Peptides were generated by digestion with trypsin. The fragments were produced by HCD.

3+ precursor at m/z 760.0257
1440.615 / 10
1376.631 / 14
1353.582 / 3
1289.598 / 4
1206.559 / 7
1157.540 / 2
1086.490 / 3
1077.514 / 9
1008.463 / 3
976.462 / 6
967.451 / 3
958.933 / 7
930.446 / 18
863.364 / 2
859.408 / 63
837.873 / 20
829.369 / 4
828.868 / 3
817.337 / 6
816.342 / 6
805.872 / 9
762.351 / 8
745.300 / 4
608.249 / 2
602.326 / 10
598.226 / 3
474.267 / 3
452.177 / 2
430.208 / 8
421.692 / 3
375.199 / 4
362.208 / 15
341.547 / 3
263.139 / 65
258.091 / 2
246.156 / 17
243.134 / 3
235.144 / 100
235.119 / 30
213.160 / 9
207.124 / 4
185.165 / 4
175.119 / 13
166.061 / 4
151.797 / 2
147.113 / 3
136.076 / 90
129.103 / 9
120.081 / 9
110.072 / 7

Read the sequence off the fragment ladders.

Since the precursor at m/z 760.0257 has charge 3+, its neutral mass is 2277.055 Da.

y ions, from the C-terminus, starting at water plus a proton (19.018):
y1 175.119: +156.101 = R
y2 246.156: +71.037 = A
y3 375.199: +129.043 = E
y4 474.267: +99.068 = V
y5 602.326: +128.059 = Q
y6 762.351: +160.025 = C(+57.02)
y7 859.408: +97.057 = P
y8 930.446: +71.038 = A
y9 1077.514: +147.068 = F
y10 1206.559: +129.045 = E
y11 1353.582: +147.023 = M(+15.99)
y12 1440.615: +87.033 = S
From the last y ion to the intact peptide (MH+): 837.45 = residues left unassigned

b series (read from the N-terminus; start 1.007, a proton):
b2 263.139: +262.132 = possibly V + Y
b3 362.208: +99.069 = V

The complement of y 1440.615 lies 476.25 from b 362.208: residues left unassigned

So far the sequence reads [262.132 Da]V[476.25 Da]SM[+15.9949]EFAPC[+57.0215]QVEAR, with masses in place of the unread parts.

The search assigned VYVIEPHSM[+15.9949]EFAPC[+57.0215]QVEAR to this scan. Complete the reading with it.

262.132 = VY (calculated 262.132)
476.25 = IEPH (calculated 476.238)
The peptide's calculated mass is 2277.056 Da.

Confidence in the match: almost certain, 99%
Fragment annotation: 110.07 (immonium H), 120.08 (immonium F), 136.08 (immonium Y), 175.12 (y1), 185.17 (internal VI-CO), 207.12 (internal PH-CO), 213.16 (internal VI), 235.12 (internal PH), 235.14 (a2), 243.13 (internal IE), 246.16 (y2), 258.09 (internal PC[+57.0215]), 263.14 (b2), 362.21 (b3), 375.20 (y3), 421.69 (y7-NH3++), 430.21 (y7++), 474.27 (y4), 598.23 (internal PHSM[+15.9949]E), 602.33 (y5), 745.30 (internal PHSM[+15.9949]EF), 762.35 (y6), 805.87 (y14-CH4SO++), 828.87 (y14-H2O++), 829.37 (y14-H2O++ isotope), 837.87 (y14++), 859.41 (y7), 930.45 (y8), 958.93 (y16++), 1008.46 (y17++), 1077.51 (y9), 1206.56 (y10), 1289.60 (y11-CH4SO), 1353.58 (y11), 1376.63 (y12-CH4SO), 1440.62 (y12)